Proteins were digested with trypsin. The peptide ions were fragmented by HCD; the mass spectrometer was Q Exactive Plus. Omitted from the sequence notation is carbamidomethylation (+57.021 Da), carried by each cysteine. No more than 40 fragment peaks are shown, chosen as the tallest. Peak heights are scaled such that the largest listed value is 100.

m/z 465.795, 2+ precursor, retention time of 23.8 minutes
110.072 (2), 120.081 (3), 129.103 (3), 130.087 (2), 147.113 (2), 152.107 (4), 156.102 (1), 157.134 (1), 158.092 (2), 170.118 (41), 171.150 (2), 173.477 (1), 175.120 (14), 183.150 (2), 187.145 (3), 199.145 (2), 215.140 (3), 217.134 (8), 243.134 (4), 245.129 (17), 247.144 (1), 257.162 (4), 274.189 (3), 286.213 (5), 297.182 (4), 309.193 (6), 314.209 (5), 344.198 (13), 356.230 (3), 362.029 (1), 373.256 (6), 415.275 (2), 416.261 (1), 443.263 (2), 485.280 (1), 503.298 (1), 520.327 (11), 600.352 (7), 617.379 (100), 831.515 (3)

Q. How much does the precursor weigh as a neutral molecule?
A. The expression (m/z − 1.00728) × 2 evaluates to 929.575 Da.

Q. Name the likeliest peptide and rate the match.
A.
1) VK[+86.0368]PFVVR - probable, 90%

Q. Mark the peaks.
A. 175.120 is y1, 274.189 is y2, 373.256 is y3, 520.327 is y4, 617.379 is y5, 309.193 is y5^2, 831.515 is y6, 416.261 is y6^2, 314.209 is b2, 158.092 is y1-NH3, 257.162 is y2-NH3, 356.230 is y3-NH3, 503.298 is y4-NH3, 600.352 is y5-NH3, 297.182 is b2-NH3, 286.213 is a2, 171.150 is int. VV-CO, 199.145 is int. VV, 217.134 is int. PF-CO, 245.129 is int. PF, 247.144 is int. FV, 344.198 is int. PFV, 443.263 is int. PFVV, 120.081 is imm F

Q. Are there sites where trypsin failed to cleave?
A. Missed sites: 0.

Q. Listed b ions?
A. b2.

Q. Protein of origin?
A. Hypoxia up-regulated protein 1 (Hyou1, Q9JKR6), residues 432 to 438.

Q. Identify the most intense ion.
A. The ion y5 gives the peak at m/z 617.379; it corresponds to the last 5 residues (PFVVR), charge 1+.